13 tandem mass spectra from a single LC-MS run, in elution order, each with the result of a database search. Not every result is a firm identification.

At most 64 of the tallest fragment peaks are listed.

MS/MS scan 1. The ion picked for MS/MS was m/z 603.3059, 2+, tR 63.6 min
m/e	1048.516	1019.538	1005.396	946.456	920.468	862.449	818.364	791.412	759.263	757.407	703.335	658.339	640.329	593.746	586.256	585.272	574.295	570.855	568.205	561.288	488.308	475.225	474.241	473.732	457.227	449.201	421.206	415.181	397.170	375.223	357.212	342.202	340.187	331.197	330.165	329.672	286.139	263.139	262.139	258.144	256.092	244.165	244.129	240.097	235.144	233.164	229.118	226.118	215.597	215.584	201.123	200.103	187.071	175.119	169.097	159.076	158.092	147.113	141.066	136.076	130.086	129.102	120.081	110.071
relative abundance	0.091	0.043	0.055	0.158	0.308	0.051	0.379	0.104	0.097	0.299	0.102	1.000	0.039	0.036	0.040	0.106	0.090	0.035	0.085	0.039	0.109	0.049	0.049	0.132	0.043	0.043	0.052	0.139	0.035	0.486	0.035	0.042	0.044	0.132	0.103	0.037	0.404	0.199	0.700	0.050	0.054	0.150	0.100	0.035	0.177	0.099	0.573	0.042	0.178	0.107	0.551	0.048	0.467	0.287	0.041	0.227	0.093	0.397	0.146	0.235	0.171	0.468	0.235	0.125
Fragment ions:
147.113  y1
244.165  y2
331.197  y3
561.288  y5
658.339  y6
329.672  y6++
757.407  y7
920.468  y8
1019.538  y9
187.071  b2
286.139  b3
449.201  b4
129.102  y1-H2O
130.086  y1-NH3
640.329  y6-H2O
159.076  a2
258.144  a3
421.206  a4
415.181  int(PTES)
136.076  imm Y
Best candidate: GEVYVPTESPK
Match probability: 0.99
Not ruled out: none close
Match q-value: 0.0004
Observed mass: 1204.597 Da

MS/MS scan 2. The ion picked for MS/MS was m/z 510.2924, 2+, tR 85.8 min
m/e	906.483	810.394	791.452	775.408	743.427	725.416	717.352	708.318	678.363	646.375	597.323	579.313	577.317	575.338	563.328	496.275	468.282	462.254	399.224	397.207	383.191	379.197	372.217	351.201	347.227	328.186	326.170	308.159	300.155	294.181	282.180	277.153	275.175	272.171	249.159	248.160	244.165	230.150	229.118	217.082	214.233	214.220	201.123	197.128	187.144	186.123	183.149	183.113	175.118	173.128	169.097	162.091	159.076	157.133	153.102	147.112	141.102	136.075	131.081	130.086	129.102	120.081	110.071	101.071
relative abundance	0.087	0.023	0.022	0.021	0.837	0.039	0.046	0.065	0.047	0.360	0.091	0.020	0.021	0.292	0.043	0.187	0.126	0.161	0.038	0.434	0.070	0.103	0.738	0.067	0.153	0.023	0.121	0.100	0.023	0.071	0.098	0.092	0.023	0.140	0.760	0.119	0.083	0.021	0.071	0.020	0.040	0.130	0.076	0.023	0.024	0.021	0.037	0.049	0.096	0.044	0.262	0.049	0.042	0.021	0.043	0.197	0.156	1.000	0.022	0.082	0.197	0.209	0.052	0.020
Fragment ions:
147.112  y1
248.160  y2
347.227  y3
462.254  y4
575.338  y5
646.375  y6
743.427  y7
372.217  y7++
906.483  y8
277.153  b2
129.102  y1-H2O
130.086  y1-NH3
230.150  y2-H2O
725.416  y7-H2O
249.159  a2
141.102  int(PA-CO)
169.097  int(PA)
173.128  int(VT-CO)
183.113  int(VT-H2O)
201.123  int(VT)
229.118  int(ID)
282.180  int(PAI)
300.155  int(AID)
328.186  int(IDV)
397.207  int(PAID)
399.224  int(AIDV)
496.275  int(PAIDV)
597.323  int(PAIDVT)
136.075  imm Y
Best candidate: IYPAIDVTK
Match probability: 0.99
Not ruled out: none close
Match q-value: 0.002
Observed mass: 1018.570 Da

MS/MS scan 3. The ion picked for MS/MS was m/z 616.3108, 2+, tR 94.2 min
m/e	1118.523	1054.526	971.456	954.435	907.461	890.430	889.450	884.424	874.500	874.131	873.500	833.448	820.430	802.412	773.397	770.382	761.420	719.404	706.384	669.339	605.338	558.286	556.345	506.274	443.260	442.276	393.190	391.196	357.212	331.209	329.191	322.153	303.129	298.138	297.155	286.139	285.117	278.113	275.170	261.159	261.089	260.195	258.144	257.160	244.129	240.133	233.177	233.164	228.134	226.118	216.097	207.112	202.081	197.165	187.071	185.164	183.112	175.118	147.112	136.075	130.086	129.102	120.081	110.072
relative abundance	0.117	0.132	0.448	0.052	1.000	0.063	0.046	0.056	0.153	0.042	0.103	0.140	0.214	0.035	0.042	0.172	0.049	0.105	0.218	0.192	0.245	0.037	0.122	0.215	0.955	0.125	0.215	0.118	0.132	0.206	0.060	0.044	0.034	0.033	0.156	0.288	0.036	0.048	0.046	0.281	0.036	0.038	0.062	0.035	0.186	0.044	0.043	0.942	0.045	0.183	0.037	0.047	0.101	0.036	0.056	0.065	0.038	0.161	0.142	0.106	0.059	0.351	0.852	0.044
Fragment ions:
175.118  y1
322.153  y2
393.190  y3
506.274  y4
669.339  y5
770.382  y6
884.424  y7
971.456  y8
1118.523  y9
261.159  b2
329.191  y3-CH4SO
442.276  y4-CH4SO
605.338  y5-CH4SO
706.384  y6-CH4SO
820.430  y7-CH4SO
907.461  y8-CH4SO
954.435  y8-NH3
1054.526  y9-CH4SO
233.164  a2
285.117  int(SNT-H2O)
303.129  int(SNT)
120.081  imm F
136.075  imm Y
Best candidate: LFSNTYLAM[Oxidation]R
Match probability: 0.99
Not ruled out: none close
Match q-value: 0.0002
Observed mass: 1230.607 Da

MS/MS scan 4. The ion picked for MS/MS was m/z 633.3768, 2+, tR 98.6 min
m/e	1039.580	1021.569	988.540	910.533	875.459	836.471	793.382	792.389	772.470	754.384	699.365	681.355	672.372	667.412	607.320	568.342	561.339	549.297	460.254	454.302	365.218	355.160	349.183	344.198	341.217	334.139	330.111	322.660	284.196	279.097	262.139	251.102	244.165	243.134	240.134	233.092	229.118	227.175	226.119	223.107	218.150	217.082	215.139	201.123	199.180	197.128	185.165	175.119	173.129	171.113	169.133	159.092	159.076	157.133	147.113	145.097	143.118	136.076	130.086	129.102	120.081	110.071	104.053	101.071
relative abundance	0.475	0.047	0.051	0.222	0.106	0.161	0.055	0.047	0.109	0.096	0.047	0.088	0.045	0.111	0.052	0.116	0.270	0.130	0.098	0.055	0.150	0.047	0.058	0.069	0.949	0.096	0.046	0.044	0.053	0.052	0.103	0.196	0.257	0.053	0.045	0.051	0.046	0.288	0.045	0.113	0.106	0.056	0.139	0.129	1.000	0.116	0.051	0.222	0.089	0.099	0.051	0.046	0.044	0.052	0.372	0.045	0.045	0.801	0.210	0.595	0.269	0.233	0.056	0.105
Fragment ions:
147.113  y1
244.165  y2
341.217  y3
454.302  y4
568.342  y5
667.412  y6
910.533  y9
1039.580  y10
227.175  b2
129.102  y1-H2O
130.086  y1-NH3
1021.569  y10-H2O
199.180  a2
215.139  int(IE-CO)
243.134  int(IE)
Best candidate: IIEGSVVNIPPK
Match probability: 0.90
Not ruled out: LIEGSVVNIPPK (confidence 0.10)
These differ only by I and L, which have the same mass.
Observed mass: 1264.739 Da
Likely also present: YSTAGKDSVLDAQPVFAK (3+, m/z 633.00): y2 218.150, b2 251.102, y3 365.218, y5 561.339, y8 875.459, y9 988.540

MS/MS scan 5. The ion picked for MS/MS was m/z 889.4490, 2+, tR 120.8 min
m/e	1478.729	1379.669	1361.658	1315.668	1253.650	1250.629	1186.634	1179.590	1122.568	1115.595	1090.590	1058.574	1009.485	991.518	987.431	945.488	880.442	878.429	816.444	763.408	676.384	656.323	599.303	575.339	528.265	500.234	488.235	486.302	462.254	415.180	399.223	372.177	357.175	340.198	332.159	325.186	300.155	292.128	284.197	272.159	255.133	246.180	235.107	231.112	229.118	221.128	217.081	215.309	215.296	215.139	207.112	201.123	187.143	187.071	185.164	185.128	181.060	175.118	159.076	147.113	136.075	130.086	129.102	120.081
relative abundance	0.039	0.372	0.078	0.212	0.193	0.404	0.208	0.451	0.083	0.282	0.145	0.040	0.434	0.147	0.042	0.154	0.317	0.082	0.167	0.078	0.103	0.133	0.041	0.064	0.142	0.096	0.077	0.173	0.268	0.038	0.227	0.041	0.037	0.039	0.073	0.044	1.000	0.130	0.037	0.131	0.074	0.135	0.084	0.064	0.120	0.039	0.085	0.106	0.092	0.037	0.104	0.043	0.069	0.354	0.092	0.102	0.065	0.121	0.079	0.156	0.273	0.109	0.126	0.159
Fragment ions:
147.113  y1
246.180  y2
462.254  y4
575.339  y5
676.384  y6
880.442  y8
1009.485  y9
1122.568  y10
1179.590  y11
1250.629  y12
1379.669  y13
1478.729  y14
187.071  b2
300.155  b3
399.223  b4
528.265  b5
599.303  b6
656.323  b7
129.102  y1-H2O
130.086  y1-NH3
816.444  y8-CH4SO
945.488  y9-CH4SO
1058.574  y10-CH4SO
1115.595  y11-CH4SO
1186.634  y12-CH4SO
1315.668  y13-CH4SO
1361.658  y13-H2O
159.076  a2
272.159  a3
185.128  int(AL)
187.143  int(TI-CO)
201.123  int(IS)
215.139  int(TI)
217.081  int(SE)
229.118  int(VE)
284.197  int(ALV)
357.175  int(VEAG)
Best candidate: DALVEAGIEGM[Oxidation]TISEVK
Match probability: 0.99
Not ruled out: none close
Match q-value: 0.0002
Observed mass: 1776.883 Da

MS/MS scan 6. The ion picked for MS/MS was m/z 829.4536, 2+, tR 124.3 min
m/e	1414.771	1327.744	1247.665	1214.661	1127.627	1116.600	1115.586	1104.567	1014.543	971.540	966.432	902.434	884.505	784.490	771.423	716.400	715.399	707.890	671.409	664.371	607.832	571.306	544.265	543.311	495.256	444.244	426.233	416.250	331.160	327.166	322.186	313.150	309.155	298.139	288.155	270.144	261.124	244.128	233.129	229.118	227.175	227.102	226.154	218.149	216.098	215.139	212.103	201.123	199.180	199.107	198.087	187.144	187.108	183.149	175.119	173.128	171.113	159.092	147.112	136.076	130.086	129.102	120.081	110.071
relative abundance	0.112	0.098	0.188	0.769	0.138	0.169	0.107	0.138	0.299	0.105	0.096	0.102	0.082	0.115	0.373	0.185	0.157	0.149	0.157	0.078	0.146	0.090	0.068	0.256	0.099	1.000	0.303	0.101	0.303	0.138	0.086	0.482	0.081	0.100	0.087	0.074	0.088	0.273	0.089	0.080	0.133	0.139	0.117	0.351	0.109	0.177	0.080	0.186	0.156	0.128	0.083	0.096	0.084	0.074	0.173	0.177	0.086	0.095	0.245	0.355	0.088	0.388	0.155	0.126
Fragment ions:
147.112  y1
218.149  y2
543.311  y5
671.409  y6
784.490  y7
1014.543  y9
1127.627  y10
1327.744  y12
664.371  y12++
1414.771  y13
707.890  y13++
244.128  b3
331.160  b4
444.244  b5
1115.586  b11
1214.661  b12
607.832  b12++
129.102  y1-H2O
130.086  y1-NH3
201.123  y2-NH3
313.150  b4-H2O
426.233  b5-H2O
416.250  a5
187.108  int(VS)
199.107  int(PE-CO)
227.102  int(PE)
229.118  int(ID)
270.144  int(SIS-H2O)
288.155  int(SIS)
298.139  int(PEA)
Best candidate: SGVSISIDDIKVPEAK
Match probability: 0.99
Not ruled out: none close
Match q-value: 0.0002
Observed mass: 1656.893 Da

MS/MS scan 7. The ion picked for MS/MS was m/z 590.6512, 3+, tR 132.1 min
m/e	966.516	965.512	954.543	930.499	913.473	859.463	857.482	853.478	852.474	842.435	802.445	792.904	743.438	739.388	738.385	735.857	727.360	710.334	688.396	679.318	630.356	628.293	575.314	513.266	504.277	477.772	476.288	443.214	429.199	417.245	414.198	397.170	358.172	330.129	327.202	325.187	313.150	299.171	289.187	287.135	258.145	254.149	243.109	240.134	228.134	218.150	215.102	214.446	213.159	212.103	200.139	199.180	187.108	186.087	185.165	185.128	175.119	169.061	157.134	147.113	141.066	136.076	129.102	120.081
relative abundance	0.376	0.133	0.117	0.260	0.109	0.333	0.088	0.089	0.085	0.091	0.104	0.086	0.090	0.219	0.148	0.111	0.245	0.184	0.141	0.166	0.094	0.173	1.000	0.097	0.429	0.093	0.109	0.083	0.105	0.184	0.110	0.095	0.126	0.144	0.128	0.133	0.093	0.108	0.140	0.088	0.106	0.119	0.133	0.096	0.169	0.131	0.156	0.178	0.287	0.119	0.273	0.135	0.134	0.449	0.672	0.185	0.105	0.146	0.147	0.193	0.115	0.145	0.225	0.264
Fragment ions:
147.113  y1
218.150  y2
289.187  y3
417.245  y5
504.277  y6
575.314  y7
688.396  y8
802.445  y9
859.463  y10
930.499  y11
186.087  b2
299.171  b3
414.198  b4
513.266  b5
628.293  b6
727.360  b7
129.102  y1-H2O
200.139  y2-H2O
842.435  y10-NH3
913.473  y11-NH3
169.061  b2-NH3
397.170  b4-NH3
710.334  b7-NH3
157.134  int(IA-CO)
185.128  int(IA)
185.165  int(VI-CO)
187.108  int(DV-CO)
213.159  int(VI)
215.102  int(DV)
228.134  int(NL)
243.109  int(AGN)
287.135  int(ASGA)
330.129  int(DVD)
429.199  int(DVDV)
443.214  int(LDVD)
Best candidate: ANLDVDVIAGNIASGAAAK
Match probability: 0.99
Not ruled out: none close
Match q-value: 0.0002
Observed mass: 1768.932 Da

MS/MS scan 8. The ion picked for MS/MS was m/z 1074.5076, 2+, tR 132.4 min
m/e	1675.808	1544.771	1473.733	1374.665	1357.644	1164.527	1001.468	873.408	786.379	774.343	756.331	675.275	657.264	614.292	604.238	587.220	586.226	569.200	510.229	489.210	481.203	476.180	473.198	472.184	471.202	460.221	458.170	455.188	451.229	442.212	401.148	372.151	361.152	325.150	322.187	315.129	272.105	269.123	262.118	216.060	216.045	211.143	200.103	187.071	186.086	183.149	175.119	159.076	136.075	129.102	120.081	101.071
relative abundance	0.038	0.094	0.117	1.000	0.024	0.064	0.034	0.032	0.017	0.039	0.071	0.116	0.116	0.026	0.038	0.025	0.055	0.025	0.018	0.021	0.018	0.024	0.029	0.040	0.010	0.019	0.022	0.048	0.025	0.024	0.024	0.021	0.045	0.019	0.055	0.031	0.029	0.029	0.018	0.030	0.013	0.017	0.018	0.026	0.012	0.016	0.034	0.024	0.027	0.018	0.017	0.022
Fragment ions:
175.119  y1
322.187  y2
451.229  y3
614.292  y4
786.379  y6
873.408  y7
1001.468  y8
1164.527  y9
1374.665  y11
1473.733  y12
1544.771  y13
1675.808  y14
187.071  b2
315.129  b3
372.151  b4
473.198  b5
604.238  b6
675.275  b7
774.343  b8
1357.644  y11-NH3
455.188  b5-H2O
586.226  b6-H2O
657.264  b7-H2O
756.331  b8-H2O
159.076  a2
183.149  int(PI-CO)
186.086  int(QG)
200.103  int(AQ)
211.143  int(PI)
361.152  int(GTMA)
101.071  imm Q
120.081  imm F
136.075  imm Y
Best candidate: DAQGTMAVPIYQSTAYEFR
Match probability: 0.99
Not ruled out: none close
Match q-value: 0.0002
Observed mass: 2147.001 Da

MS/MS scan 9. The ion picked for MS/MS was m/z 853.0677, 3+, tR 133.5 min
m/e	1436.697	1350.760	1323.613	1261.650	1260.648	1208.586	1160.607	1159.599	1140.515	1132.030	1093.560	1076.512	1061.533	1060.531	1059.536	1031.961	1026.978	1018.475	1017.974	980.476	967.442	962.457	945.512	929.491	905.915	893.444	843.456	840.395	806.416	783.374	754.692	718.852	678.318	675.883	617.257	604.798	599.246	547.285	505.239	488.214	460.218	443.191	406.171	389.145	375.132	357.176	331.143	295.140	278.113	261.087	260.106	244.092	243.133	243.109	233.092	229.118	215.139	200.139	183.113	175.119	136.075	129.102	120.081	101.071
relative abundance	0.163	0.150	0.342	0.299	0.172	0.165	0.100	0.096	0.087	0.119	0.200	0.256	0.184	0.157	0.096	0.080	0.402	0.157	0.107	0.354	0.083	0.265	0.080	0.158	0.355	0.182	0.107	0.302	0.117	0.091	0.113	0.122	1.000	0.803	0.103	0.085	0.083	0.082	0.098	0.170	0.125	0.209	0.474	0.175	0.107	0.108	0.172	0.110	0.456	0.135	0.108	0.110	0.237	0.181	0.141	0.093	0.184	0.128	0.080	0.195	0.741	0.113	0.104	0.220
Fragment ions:
175.119  y1
678.318  y5
806.416  y6
893.444  y7
980.476  y8
1093.560  y9
547.285  y9++
1208.586  y10
604.798  y10++
1323.613  y11
1436.697  y12
718.852  y12++
278.113  b2
406.171  b3
505.239  b4
962.457  y8-H2O
1017.974  y17-NH3++
260.106  b2-H2O
261.087  b2-NH3
389.145  b3-NH3
488.214  b4-NH3
617.257  b5-NH3
229.118  int(VE)
243.109  int(NQ)
357.176  int(QVE)
101.071  imm Q
136.075  imm Y
1018.475  y17-NH3++ 13C
Best candidate: YNQVEMLNQIDDLSSKPNYER selected as M+1
Match probability: 0.90
Not ruled out: none close
Observed mass: 2556.181 Da (M+1 peak)

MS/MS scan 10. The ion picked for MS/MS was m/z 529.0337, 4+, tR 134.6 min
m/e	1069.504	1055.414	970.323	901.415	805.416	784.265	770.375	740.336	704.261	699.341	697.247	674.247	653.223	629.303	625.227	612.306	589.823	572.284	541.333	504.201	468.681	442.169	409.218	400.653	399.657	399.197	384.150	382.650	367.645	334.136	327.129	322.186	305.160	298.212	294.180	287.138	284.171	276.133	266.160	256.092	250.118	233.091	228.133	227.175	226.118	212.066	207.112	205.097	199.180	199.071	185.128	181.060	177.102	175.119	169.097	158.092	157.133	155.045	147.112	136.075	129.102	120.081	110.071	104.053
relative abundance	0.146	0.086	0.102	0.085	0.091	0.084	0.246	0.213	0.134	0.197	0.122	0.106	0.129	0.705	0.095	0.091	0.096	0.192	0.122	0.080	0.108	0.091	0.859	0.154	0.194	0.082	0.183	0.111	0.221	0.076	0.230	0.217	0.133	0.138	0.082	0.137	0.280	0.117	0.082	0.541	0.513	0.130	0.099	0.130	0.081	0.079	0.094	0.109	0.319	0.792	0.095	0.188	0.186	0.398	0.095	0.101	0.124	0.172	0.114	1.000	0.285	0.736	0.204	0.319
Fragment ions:
147.112  y1
284.171  y2
399.197  y3
612.306  y5
699.341  y6
770.375  y7
901.415  y8
1069.504  y10
805.416  y15++
129.102  y1-H2O
266.160  y2-H2O
250.118  a2
298.212  int(LIA)
104.053  imm M
110.071  imm H
136.075  imm Y
Best candidate: NYLIALLKDPAMASNVDHK
Match probability: 0.75
Not ruled out: NYLIALIKDPAMASNVDHK (confidence 0.25)
These differ only by I and L, which have the same mass.
Observed mass: 2112.106 Da

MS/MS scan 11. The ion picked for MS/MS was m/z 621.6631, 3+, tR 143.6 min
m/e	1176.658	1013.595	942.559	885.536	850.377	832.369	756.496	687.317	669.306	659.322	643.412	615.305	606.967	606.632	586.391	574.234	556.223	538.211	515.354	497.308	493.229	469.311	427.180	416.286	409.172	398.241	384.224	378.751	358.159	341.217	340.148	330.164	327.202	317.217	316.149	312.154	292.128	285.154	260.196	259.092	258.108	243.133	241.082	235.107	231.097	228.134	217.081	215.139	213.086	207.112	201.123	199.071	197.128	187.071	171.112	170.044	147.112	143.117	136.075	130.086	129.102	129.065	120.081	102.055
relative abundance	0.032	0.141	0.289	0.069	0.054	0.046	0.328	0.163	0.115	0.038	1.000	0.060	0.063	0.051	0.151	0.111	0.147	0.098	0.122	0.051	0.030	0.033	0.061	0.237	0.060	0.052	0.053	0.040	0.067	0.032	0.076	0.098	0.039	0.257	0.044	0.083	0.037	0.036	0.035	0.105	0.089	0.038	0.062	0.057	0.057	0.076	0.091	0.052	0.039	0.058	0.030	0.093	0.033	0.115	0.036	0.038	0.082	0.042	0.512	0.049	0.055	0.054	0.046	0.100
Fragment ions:
147.112  y1
260.196  y2
317.217  y3
416.286  y4
515.354  y5
586.391  y6
643.412  y7
756.496  y8
378.751  y8++
885.536  y9
942.559  y10
1013.595  y11
1176.658  y12
259.092  b2
358.159  b3
574.234  b5
687.317  b6
850.377  b7
129.102  y1-H2O
130.086  y1-NH3
241.082  b2-H2O
340.148  b3-H2O
427.180  b4-H2O
556.223  b5-H2O
669.306  b6-H2O
832.369  b7-H2O
102.055  a1
231.097  a2
330.164  a3
659.322  a6
129.065  int(AG)
143.117  int(IG-CO)
171.112  int(IG)
187.071  int(GE)
199.071  int(SE-H2O)
207.112  int(YA-CO)
215.139  int(EI-CO)
217.081  int(SE)
228.134  int(GAV)
235.107  int(YA)
243.133  int(EI)
258.108  int(AGE)
292.128  int(YAG)
316.149  int(EVS)
327.202  int(GAVV)
341.217  int(IGAV)
493.229  int(SEIY)
136.075  imm Y
Best candidate: EEVSEIYAGEIGAVVGLK
Match probability: 0.99
Not ruled out: none close
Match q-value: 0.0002
Observed mass: 1861.967 Da

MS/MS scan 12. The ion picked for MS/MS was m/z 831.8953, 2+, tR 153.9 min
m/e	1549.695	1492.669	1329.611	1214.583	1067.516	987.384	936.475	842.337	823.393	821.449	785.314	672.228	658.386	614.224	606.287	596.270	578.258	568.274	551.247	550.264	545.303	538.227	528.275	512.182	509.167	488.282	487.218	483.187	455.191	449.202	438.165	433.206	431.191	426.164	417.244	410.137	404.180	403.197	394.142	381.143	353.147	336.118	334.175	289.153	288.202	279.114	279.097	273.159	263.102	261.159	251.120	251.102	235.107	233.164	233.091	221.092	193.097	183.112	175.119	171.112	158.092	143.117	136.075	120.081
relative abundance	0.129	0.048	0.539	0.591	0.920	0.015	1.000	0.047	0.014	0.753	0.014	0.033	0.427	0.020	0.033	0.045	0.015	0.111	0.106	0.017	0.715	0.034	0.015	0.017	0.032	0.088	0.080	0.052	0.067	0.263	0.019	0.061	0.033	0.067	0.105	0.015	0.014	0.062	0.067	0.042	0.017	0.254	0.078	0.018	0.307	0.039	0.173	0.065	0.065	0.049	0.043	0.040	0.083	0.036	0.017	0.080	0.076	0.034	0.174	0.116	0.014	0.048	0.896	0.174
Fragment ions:
175.119  y1
288.202  y2
417.244  y3
488.282  y4
545.303  y5
658.386  y6
821.449  y7
936.475  y8
1067.516  y9
1214.583  y10
1329.611  y11
1492.669  y12
1549.695  y13
171.112  b2
334.175  b3
449.202  b4
596.270  b5
842.337  b7
158.092  y1-NH3
528.275  y5-NH3
431.191  b4-H2O
578.258  b5-H2O
987.384  b8-H2O
143.117  a2
568.274  a5
193.097  int(GY-CO)
221.092  int(GY)
235.107  int(DF-CO)
251.102  int(YD-CO)
251.120  int(FM-CO)
263.102  int(DF)
279.097  int(YD)
279.114  int(FM)
336.118  int(GYD)
394.142  int(DFM)
410.137  int(MDY)
426.164  int(YDF)
483.187  int(GYDF)
509.167  int(DFMD)
120.081  imm F
136.075  imm Y
Best candidate: IGYDFMDYLGAELR
Match probability: 0.50
Not ruled out: LGYDFMDYLGAELR (confidence 0.50)
These differ only by I and L, which have the same mass.
Observed mass: 1661.776 Da

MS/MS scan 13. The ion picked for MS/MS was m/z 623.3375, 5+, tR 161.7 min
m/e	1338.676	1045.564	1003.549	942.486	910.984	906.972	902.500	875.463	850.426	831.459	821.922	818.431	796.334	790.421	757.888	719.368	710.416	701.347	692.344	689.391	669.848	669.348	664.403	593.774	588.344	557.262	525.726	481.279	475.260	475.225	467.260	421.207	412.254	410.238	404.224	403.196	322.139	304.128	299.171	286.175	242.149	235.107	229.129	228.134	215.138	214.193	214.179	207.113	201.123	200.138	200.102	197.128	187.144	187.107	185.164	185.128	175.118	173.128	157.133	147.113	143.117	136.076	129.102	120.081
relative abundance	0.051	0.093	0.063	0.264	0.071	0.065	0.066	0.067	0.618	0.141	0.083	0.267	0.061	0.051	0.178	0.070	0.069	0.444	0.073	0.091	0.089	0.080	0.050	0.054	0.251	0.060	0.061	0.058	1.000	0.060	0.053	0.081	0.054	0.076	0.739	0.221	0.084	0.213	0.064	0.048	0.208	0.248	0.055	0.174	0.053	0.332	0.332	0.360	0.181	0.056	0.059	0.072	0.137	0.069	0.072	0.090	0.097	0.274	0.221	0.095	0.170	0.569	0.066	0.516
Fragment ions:
175.118  y1
404.224  y4
475.260  y5
588.344  y6
689.391  y7
831.459  y9
902.500  y10
1003.549  y11
701.347  y15++
757.888  y16++
821.922  y18++
850.426  y19++
906.972  y20++
942.486  y21++
235.107  b2
322.139  b3
421.207  b4
719.368  b8
818.431  b9
875.463  b10
1045.564  b12
229.129  y2-NH3
669.348  y15-CH4SO++
692.344  y15-H2O++
304.128  b3-H2O
403.196  b4-H2O
207.113  a2
157.133  int(LA-CO)
185.128  int(LA)
187.107  int(SV)
187.144  int(TI-CO)
197.128  int(TI-H2O)
200.102  int(AAG)
215.138  int(TI)
228.134  int(AGV)
242.149  int(VAA)
286.175  int(SVV)
299.171  int(VAAG)
136.076  imm Y
669.848  y15-CH4SO++ 13C
Best candidate: AYSVVAAGVGLGLAALGGAIGM[Oxidation]GHTAAATIAGTAR
Match probability: 0.99
Not ruled out: none close
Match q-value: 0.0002
Observed mass: 3111.651 Da

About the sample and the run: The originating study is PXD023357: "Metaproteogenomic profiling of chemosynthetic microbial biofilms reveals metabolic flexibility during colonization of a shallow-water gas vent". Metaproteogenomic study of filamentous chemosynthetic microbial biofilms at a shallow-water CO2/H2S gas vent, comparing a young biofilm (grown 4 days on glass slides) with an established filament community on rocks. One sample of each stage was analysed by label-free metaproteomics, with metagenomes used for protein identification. The sample: organism: microbial mat metagenome (Epsilon- and Gammaproteobacteria); material: filamentous microbial biofilm; setting: shallow-water marine gas vent, about 3 m depth; extract: total protein, Laemmli buffer and urea, in-gel trypsin digest; method: label-free nanoLC-MS/MS, C18, Q Exactive HF, data-dependent acquisition. Cleaved with trypsin.